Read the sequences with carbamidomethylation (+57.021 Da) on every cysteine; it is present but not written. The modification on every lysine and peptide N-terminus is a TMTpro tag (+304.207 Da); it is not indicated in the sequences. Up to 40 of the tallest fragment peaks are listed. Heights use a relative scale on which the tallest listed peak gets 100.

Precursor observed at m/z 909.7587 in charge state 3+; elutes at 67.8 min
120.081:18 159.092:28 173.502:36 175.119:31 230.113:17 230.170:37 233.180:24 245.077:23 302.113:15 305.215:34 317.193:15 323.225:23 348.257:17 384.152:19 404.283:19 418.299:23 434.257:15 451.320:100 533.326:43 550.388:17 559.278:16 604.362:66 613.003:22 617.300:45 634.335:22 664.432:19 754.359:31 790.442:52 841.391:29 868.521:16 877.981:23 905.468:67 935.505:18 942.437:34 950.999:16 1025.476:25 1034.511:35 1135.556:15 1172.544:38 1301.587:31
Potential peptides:
1) LDAWDETQVEFM(ox)TSHGNEAAR [0.99]
Mods: oxidation on M12 | Error: -0.9 ppm | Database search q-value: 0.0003 | Stretches of unproven order: Q8-M12, G16-E18
Explained peaks: {"b5+": 905.468, "b3+": 604.362, "b4+": 790.442, "y6+": 617.300, "b2+": 533.326, "y11-CH4SO+": 1172.544, "b6+": 1034.511, "y9+": 942.437, "intact tag": 305.215, "y1+": 175.119, "y7+": 754.359, "y12-CH4SO+": 1301.587, "y8+": 841.391, "imm(W)": 159.092, "y10-CH4SO+": 1025.476, "int DE": 245.077, "b1+": 418.299, "imm(F)": 120.081, "int TQ": 230.113, "b7+": 1135.556, "int WD": 302.113, "y3+": 317.193}

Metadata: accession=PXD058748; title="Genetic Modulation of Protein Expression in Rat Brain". The material is from Rattus norvegicus. The sample: material: whole brain. The proteins were cleaved with trypsin. Run on Orbitrap Fusion, fragmented with HCD.